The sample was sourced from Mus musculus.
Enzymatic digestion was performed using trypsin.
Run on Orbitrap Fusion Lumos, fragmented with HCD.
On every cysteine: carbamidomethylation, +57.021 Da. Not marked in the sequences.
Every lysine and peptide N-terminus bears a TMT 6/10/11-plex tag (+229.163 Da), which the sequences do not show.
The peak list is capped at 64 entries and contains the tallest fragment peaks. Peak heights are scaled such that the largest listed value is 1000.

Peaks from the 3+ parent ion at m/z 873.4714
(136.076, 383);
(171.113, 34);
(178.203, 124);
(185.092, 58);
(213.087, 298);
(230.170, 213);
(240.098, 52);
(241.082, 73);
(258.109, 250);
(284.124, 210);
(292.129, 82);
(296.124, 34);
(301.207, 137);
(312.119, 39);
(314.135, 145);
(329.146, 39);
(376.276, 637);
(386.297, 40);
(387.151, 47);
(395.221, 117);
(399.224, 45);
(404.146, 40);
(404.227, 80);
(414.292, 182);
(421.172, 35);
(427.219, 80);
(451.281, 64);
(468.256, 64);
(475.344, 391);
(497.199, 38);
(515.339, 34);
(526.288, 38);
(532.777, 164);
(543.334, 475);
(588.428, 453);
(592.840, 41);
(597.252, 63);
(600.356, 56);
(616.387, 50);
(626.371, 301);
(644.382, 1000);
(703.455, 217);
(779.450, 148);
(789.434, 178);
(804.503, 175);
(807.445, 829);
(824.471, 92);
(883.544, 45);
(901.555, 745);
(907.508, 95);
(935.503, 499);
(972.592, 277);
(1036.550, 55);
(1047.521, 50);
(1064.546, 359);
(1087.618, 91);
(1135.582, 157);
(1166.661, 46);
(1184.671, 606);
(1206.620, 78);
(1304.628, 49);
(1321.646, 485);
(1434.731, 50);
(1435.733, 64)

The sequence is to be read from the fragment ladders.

The precursor ion at m/z 873.4714 carries charge 3+, so its neutral mass is 2617.392 Da.

y series, reading in from the C-terminus, initial value water plus a proton (19.018):
y1 376.276: +357.258 = K(+229.16)
y2 475.344: +99.068 = V
y3 588.428: +113.084 = L/I
y4 703.455: +115.027 = D
y5 804.503: +101.048 = T
y6 901.555: +97.052 = P
y7 972.592: +71.037 = A
y8 1087.618: +115.026 = D
y9 1184.671: +97.053 = P
Last y -> MH+ (whole peptide): 1433.73 = a gap of unknown composition

From a start of one proton (1.007), the b ions read from the N-terminal end:
b1 301.207: +300.200 = A with the terminal +229.16
b2 414.292: +113.085 = L/I
b3 543.334: +129.042 = E
b4 644.382: +101.048 = T
b5 807.445: +163.063 = Y
b6 935.503: +128.058 = Q
b7 1064.546: +129.043 = E
b8 1135.582: +71.036 = A
b9 1206.620: +71.038 = A
b10 1321.646: +115.026 = D
b11 1434.731: +113.085 = L/I

Result: AIETYQEAADLPDAPTDLVK, 2617.389 Da (calculated). The ladders do not distinguish L from I.

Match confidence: very high, 99%
Peak annotations: 136.076 Imm-Y | 185.092 PD-CO internal | 213.087 PD internal | 230.170 tag ion | 240.098 QE-H2O internal | 258.109 QE internal | 284.124 PDA internal | 292.129 YQ internal | 296.124 PTD-H2O internal | 301.207 b1 | 314.135 PTD internal | 329.146 QEA internal | 376.276 y1 | 386.297 a2 | 387.151 EAAD internal | 414.292 b2 | 421.172 YQE internal | 427.219 PTDL internal | 451.281 y6++ | 475.344 y2 | 515.339 a3 | 526.288 PTDLV internal | 543.334 b3 | 588.428 y3 | 592.840 y9++ | 597.252 PDAPTD internal | 616.387 a4 | 626.371 b4-H2O | 644.382 b4 | 703.455 y4 | 779.450 a5 | 789.434 b5-H2O | 804.503 y5 | 807.445 b5 | 883.544 y6-H2O | 901.555 y6 | 907.508 a6 | 935.503 b6 | 972.592 y7 | 1036.550 a7 | 1047.521 b7-NH3 | 1064.546 b7 | 1087.618 y8 | 1135.582 b8 | 1166.661 y9-H2O | 1184.671 y9 | 1206.620 b9 | 1304.628 b10-NH3 | 1321.646 b10 | 1434.731 b11 | 1435.733 b11 isotope